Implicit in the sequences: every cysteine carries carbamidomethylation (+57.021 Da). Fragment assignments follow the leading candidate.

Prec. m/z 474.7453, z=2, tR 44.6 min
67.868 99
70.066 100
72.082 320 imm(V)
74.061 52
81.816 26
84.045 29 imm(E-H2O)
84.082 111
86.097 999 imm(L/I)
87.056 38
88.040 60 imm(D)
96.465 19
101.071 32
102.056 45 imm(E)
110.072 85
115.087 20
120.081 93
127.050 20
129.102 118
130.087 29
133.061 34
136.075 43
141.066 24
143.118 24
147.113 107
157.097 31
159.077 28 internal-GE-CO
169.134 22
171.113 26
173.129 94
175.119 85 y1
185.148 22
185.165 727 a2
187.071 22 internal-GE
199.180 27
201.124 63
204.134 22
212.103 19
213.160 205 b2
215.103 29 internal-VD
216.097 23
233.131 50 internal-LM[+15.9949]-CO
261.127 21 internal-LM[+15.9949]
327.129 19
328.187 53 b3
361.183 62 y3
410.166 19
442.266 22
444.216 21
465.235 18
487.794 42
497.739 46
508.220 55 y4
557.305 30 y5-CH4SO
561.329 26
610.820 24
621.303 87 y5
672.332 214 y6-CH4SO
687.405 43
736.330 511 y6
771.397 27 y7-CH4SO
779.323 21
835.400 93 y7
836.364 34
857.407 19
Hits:
#1 LVDLM[+15.9949]GER	confident
Mods: oxidation on M5; Formula: C39H69N11O14S; Theoretical neutral mass: 947.4746 Da; Error: +1.5 ppm; Matched intensity: 68%; Bonds covered: 6 of 7; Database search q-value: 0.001; Taxon: Pristionchus pacificus; Precursor neutral mass: 947.476 Da

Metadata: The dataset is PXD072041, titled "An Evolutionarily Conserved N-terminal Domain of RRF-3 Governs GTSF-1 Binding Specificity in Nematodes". Species in the dataset: Caenorhabditis briggsae and Pristionchus pacificus. Experimental condition: material: whole animals (gravid adults); genotype: wild type; treatment: IgG control (rabbit IgG); time: adult; extract: immunoprecipitation. Proteolytic enzyme: trypsin. The mass spectrometer used was Q Exactive Plus, with HCD as the fragmentation method.